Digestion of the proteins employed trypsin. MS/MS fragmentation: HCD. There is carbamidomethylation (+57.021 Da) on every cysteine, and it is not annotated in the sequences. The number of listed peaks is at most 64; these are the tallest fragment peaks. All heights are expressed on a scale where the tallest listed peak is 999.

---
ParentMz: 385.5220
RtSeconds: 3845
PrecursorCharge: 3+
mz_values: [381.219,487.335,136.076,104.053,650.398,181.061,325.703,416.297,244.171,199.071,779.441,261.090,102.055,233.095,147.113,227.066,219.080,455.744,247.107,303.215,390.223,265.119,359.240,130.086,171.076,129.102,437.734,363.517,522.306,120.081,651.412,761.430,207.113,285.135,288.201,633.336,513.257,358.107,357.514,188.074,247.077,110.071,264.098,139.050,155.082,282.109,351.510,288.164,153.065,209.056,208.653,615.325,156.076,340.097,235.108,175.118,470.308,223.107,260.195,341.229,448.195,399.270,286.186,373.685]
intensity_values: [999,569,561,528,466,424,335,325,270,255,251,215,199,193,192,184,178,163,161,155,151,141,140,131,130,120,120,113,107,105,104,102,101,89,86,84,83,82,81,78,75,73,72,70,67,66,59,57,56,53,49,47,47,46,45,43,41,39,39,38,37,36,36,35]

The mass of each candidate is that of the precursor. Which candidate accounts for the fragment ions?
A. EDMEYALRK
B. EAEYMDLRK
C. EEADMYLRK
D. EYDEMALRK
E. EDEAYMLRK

Choice A (EDMEYALRK). b and y ions matched: 12 for A, 5 for B, 5 for C, 7 for D and 6 for E.

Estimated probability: 0.99
Matched peaks: y6-H2O++ (381.22), y4+ (487.34), Imm-Y (136.08), Imm-M (104.05), y5+ (650.40), y5++ (325.70), y3+ (416.30), y4++ (244.17), y6+ (779.44), internal-ME (261.09), a1+ (102.06), internal-ME-CO (233.10), y1+ (147.11), b2-H2O+ (227.07), internal-DM-CO (219.08), y7++ (455.74), y2+ (303.22), y6++ (390.22), y1-NH3+ (130.09), y1-H2O+ (129.10), y6-H2O+ (761.43), internal-YA-CO (207.11), y8++ (513.26), b3-H2O+ (358.11), internal-DM (247.08), y3++ (208.65), internal-YA (235.11), y4-NH3+ (470.31), internal-ALR (341.23), y3-NH3+ (399.27), y2-NH3+ (286.19)